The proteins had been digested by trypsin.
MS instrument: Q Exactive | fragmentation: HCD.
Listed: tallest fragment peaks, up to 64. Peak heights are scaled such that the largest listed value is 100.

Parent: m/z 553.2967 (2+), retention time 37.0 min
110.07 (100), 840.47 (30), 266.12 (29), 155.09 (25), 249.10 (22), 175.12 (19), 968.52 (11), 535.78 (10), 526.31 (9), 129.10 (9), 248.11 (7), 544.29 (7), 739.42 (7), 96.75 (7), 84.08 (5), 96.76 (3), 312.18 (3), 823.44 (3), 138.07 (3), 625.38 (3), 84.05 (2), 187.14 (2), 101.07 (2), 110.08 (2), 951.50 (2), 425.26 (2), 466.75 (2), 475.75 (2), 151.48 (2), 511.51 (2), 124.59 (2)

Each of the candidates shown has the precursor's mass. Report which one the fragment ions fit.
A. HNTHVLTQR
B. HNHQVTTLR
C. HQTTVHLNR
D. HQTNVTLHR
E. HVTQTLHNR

Choice D, HQTNVTLHR. The counts of b and y ions that match are 2 for A, 2 for B, 5 for C, 9 for D and 2 for E.

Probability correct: 0.99
What each peak is:
mz,ion
84.05,imm Q-NH3
101.07,imm Q
110.07,imm H
175.12,y1
248.11,b2-H2O
249.10,b2-NH3
266.12,b2
312.18,y2
425.26,y3
526.31,y4
544.29,parent-H2O++
625.38,y5
739.42,y6
823.44,y7-NH3
840.47,y7
951.50,y8-NH3
968.52,y8